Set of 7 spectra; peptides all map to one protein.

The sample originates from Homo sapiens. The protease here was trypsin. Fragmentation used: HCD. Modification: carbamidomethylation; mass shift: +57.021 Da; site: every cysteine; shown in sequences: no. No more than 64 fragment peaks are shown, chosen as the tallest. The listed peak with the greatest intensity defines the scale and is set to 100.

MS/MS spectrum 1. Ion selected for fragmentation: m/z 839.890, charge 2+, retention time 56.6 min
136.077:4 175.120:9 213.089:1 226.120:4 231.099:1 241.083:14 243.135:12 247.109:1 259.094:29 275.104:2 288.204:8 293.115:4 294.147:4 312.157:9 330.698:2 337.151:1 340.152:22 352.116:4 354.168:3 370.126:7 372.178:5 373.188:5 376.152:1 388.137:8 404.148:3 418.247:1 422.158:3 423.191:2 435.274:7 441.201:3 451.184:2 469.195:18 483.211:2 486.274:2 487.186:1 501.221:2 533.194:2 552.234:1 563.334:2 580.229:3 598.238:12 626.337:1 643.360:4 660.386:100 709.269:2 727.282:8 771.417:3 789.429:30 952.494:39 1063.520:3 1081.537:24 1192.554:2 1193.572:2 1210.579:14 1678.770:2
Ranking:
* (-17.03)-QDLEEEYEPQFLR: 99%
Fragment assignments: 136.077 [Y immonium]; 175.120 [y1+]; 226.120 [PQ internal]; 231.099 [EE-CO internal]; 241.083 [EE-H2O internal]; 243.135 [LE internal]; 259.094 [EE internal]; 275.104 [EY-H2O internal]; 288.204 [y2+]; 293.115 [EY internal]; 312.157 [a3+]; 340.152 [b3+]; 354.168 [LEE-H2O internal]; 370.126 [EEE-H2O internal]; 372.178 [LEE internal]; 373.188 [PQF internal]; 388.137 [EEE internal]; 404.148 [EEY-H2O internal]; 418.247 [y3-NH3+]; 422.158 [EEY internal]; 435.274 [y3+]; 441.201 [a4+]; 451.184 [b4-H2O+]; 469.195 [b4+]; 486.274 [PQFL internal]; 501.221 [LEEE internal]; 563.334 [y4+]; 580.229 [b5-H2O+]; 598.238 [b5+]; 643.360 [y5-NH3+]; 660.386 [y5+]; 709.269 [b6-H2O+]; 727.282 [b6+]; 771.417 [y6-H2O+]; 789.429 [y6+]; 952.494 [y7+]; 1063.520 [y8-H2O+]; 1081.537 [y8+]; 1210.579 [y9+]; 1678.770 [prec+]

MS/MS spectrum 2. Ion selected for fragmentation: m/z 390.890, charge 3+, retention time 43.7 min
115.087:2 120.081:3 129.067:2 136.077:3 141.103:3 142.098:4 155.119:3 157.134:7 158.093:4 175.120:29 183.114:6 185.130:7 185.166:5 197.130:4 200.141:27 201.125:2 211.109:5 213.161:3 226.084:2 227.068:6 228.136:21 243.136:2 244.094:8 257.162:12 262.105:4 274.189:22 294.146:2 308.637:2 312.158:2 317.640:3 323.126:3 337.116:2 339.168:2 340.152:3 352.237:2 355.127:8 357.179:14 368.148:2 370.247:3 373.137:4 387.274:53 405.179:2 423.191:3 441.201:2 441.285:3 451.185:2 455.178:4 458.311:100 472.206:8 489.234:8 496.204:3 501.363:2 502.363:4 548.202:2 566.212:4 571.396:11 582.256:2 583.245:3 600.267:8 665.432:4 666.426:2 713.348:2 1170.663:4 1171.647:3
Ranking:
* NLEDQIALVR: 99%
Fragment assignments: 157.134 [IA-CO internal]; 158.093 [y1-NH3+]; 175.120 [y1+]; 185.130 [IA internal]; 185.166 [LV-CO internal]; 200.141 [a2+]; 211.109 [b2-NH3+]; 213.161 [LV internal]; 228.136 [b2+]; 243.136 [LE internal]; 244.094 [DQ internal]; 257.162 [y2-NH3+]; 274.189 [y2+]; 339.168 [b3-H2O+]; 340.152 [b3-NH3+]; 355.127 [EDQ-H2O internal]; 357.179 [b3+]; 370.247 [y3-NH3+]; 373.137 [EDQ internal]; 387.274 [y3+]; 441.285 [y4-NH3+]; 455.178 [b4-NH3+]; 458.311 [y4+]; 472.206 [b4+]; 571.396 [y5+]; 582.256 [b5-H2O+]; 583.245 [b5-NH3+]; 600.267 [b5+]; 713.348 [b6+]; 1170.663 [prec+]

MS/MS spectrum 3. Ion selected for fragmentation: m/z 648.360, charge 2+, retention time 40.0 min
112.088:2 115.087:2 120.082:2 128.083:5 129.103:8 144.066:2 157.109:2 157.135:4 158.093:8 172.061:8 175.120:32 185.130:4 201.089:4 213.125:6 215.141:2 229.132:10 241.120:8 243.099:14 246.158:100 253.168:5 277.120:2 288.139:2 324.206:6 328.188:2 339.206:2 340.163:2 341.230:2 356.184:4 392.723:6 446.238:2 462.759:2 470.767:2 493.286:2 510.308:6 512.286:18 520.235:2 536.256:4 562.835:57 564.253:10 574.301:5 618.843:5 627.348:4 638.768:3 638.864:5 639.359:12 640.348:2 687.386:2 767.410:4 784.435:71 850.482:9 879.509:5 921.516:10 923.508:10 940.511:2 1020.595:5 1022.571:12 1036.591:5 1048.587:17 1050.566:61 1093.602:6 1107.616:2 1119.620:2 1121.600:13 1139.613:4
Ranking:
* (+42.01)-EALRPLQAEAR: 99%
Fragment assignments: 112.088 [R-NH3 immonium]; 144.066 [a1+]; 157.109 [y1-H2O+]; 157.135 [AL-CO internal]; 158.093 [y1-NH3+]; 172.061 [b1+]; 175.120 [y1+]; 185.130 [AL internal]; 201.089 [AE internal]; 229.132 [y2-NH3+]; 243.099 [b2+]; 246.158 [y2+]; 328.188 [a3+]; 339.206 [PLQ internal]; 341.230 [ALR internal]; 356.184 [b3+]; 392.723 [y7++]; 446.238 [y4+]; 470.767 [y8++]; 512.286 [b4+]; 562.835 [y10++]; 574.301 [y5+]; 639.359 [prec-H2O++]; 687.386 [y6+]; 767.410 [y7-NH3+]; 784.435 [y7+]; 850.482 [b7+]; 921.516 [b8+]; 923.508 [y8-NH3+]; 1022.571 [a9+]; 1036.591 [y9-NH3+]; 1050.566 [b9+]; 1093.602 [a10+]; 1121.600 [b10+]

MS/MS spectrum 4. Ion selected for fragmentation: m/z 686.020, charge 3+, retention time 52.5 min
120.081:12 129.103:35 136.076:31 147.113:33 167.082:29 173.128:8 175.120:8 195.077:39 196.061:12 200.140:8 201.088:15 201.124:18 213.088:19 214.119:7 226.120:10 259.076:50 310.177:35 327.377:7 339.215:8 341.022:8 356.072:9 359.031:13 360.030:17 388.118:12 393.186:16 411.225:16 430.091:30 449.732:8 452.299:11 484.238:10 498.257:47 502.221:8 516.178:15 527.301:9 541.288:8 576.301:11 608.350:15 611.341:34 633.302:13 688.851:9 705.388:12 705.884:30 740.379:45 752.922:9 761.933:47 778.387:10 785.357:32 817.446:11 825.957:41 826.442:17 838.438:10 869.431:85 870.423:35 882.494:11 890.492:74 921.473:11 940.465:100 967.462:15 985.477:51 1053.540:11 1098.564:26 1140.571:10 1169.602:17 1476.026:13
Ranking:
* EM(+15.99)EQLRLSLAEELSTYK: 99%
Fragment assignments: 129.103 [y1-H2O+]; 136.076 [Y immonium]; 147.113 [y1+]; 173.128 [LS-CO internal]; 201.088 [AE internal]; 201.124 [LS internal]; 213.088 [b2-CH4SO+]; 259.076 [b2-H2O+]; 310.177 [y2+]; 388.118 [b3-H2O+]; 393.186 [b6-H2O++]; 411.225 [y3+]; 449.732 [b7-H2O++]; 498.257 [y4+]; 516.178 [b4-H2O+]; 611.341 [y5+]; 705.388 [y12++]; 740.379 [y6+]; 752.922 [y13-H2O++]; 761.933 [y13++]; 785.357 [b6-H2O+]; 817.446 [y14-NH3++]; 825.957 [y14++]; 869.431 [y7+]; 890.492 [y15++]; 940.465 [y8+]; 985.477 [b8-H2O+]; 1053.540 [y9+]; 1098.564 [b9-H2O+]; 1140.571 [y10+]; 1169.602 [b10-H2O+]

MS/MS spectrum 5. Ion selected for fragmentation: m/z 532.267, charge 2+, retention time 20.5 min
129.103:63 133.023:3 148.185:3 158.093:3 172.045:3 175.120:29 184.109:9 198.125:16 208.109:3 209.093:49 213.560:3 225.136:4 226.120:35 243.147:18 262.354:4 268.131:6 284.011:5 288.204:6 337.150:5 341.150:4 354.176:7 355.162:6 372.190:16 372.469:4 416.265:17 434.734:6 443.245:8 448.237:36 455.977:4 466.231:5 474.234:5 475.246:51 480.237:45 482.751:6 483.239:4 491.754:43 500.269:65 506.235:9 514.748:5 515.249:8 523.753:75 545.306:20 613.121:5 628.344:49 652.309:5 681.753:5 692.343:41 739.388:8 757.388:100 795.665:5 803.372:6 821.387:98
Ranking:
* NKEM(+15.99)EQLR: 99%
Fragment assignments: 158.093 [y1-NH3+]; 175.120 [y1+]; 225.136 [b2-H2O+]; 226.120 [b2-NH3+]; 243.147 [b2+]; 288.204 [y2+]; 354.176 [b3-H2O+]; 355.162 [b3-NH3+]; 372.190 [b3+]; 416.265 [y3+]; 443.245 [y7-CH4SO++]; 475.246 [y7++]; 500.269 [prec-CH4SO++]; 523.753 [prec-NH3++]; 545.306 [y4+]; 628.344 [y5-CH4SO+]; 692.343 [y5+]; 757.388 [y6-CH4SO+]; 803.372 [y6-H2O+]; 821.387 [y6+]

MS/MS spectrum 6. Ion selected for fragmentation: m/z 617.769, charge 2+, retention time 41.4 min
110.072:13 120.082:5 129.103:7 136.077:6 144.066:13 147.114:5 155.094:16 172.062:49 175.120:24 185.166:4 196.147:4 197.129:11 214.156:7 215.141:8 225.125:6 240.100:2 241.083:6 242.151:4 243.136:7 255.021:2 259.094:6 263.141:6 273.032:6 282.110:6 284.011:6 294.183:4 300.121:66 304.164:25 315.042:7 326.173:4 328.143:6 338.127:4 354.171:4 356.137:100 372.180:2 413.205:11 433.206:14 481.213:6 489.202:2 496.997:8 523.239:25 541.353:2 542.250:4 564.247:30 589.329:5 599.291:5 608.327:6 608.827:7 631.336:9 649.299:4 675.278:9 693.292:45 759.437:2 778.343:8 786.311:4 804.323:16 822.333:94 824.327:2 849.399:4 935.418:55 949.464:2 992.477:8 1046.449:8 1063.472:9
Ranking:
* (+42.01)-EQLEEMEER: 99%
Fragment assignments: 144.066 [a1+]; 172.062 [b1+]; 175.120 [y1+]; 214.156 [QL-CO internal]; 215.141 [LE-CO internal]; 225.125 [LE-H2O internal]; 241.083 [EE-H2O internal]; 242.151 [QL internal]; 243.136 [LE internal]; 259.094 [EE internal]; 282.110 [b2-H2O+]; 300.121 [b2+]; 304.164 [y2+]; 354.171 [LEE-H2O internal]; 372.180 [LEE internal]; 413.205 [b3+]; 433.206 [y3+]; 523.239 [y8-H2O++]; 542.250 [b4+]; 564.247 [y4+]; 675.278 [y5-H2O+]; 693.292 [y5+]; 804.323 [y6-H2O+]; 822.333 [y6+]; 935.418 [y7+]; 1046.449 [y8-NH3+]; 1063.472 [y8+]

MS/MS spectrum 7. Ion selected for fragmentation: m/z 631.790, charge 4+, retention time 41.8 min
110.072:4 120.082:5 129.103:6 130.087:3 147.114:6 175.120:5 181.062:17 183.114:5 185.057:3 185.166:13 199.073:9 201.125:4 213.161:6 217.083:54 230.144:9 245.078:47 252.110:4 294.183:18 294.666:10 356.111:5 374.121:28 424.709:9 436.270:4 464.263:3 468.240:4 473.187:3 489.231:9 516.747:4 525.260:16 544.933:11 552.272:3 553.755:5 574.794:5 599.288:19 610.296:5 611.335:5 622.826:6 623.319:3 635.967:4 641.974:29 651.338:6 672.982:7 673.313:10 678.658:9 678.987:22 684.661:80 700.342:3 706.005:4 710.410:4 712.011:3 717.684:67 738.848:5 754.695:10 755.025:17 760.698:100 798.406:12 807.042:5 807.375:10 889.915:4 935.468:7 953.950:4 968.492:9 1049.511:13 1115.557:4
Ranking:
* DEEVQQYREQLEEMEERQR: 90%
Fragment assignments: 175.120 [y1+]; 217.083 [a2+]; 230.144 [y3++]; 245.078 [b2+]; 294.666 [y4++]; 356.111 [b3-H2O+]; 374.121 [b3+]; 424.709 [y6++]; 473.187 [b4+]; 489.231 [y7++]; 544.933 [y12+++]; 553.755 [y8++]; 599.288 [y13+++]; 610.296 [y9++]; 641.974 [y14+++]; 684.661 [y15+++]; 700.342 [y5-NH3+]; 717.684 [y16+++]; 738.848 [y11++]; 760.698 [y17+++]; 889.915 [y13-NH3++]; 953.950 [y14-NH3++]

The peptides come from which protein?
Syncoilin (SYNC, Q9H7C4).

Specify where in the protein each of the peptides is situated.
QDLEEEYEPQFLR (337-349), EALRPLQAEAR (373-383), NLEDQIALVR (391-400), DEEVQQYREQLEEMEERQR (404-422), EQLEEMEER (412-420), NKEMEQLR (435-442), EMEQLRLSLAEELSTYK (437-453).

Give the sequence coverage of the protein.
The protein has 482 residues and they cover 72 of them (15%).